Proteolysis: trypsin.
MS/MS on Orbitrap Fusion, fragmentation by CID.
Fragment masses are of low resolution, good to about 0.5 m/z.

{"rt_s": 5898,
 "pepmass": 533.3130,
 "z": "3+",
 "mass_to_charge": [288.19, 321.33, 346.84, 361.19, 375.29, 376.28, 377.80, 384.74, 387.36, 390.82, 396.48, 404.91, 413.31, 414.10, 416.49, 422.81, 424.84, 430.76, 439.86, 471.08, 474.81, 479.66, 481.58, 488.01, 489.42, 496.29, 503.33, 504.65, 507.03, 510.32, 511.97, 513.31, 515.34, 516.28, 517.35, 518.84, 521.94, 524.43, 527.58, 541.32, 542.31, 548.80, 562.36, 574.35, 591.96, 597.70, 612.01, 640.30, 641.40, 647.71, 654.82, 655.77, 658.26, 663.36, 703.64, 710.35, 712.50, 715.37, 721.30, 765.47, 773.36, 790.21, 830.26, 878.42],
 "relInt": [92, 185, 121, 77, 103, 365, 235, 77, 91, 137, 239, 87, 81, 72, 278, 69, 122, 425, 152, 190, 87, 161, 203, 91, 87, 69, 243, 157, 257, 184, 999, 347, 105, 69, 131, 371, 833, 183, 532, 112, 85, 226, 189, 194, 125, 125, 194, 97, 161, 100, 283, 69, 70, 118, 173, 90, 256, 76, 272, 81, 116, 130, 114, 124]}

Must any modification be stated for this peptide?
Yes. What should be reported: a TMT 6/10/11-plex tag on the N-terminus.

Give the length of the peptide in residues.
The peptide has 12 residues.

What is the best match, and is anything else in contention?
[+229.1629]-LQAVLADNQQLR
Confidence in the match: 99%

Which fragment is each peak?
288.19 is y2, 387.36 is y6^2, 413.31 is b6^2, 422.81 is y7^2, 518.84 is b8-18^2, 527.58 is parent-18^3, 591.96 is b9^2, 641.40 is b4, 658.26 is y5, 712.50 is b11^2, 773.36 is y6

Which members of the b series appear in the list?
b4, b6, b9 and b11.

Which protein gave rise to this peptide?
Cyclic AMP-dependent transcription factor ATF-6 beta (ATF6B, Q99941), residues 357 to 368.

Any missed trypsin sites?
The peptide contains none.

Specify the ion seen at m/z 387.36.
m/z 387.36 is y6^2: the last 6 residues (DNQQLR), charge 2+.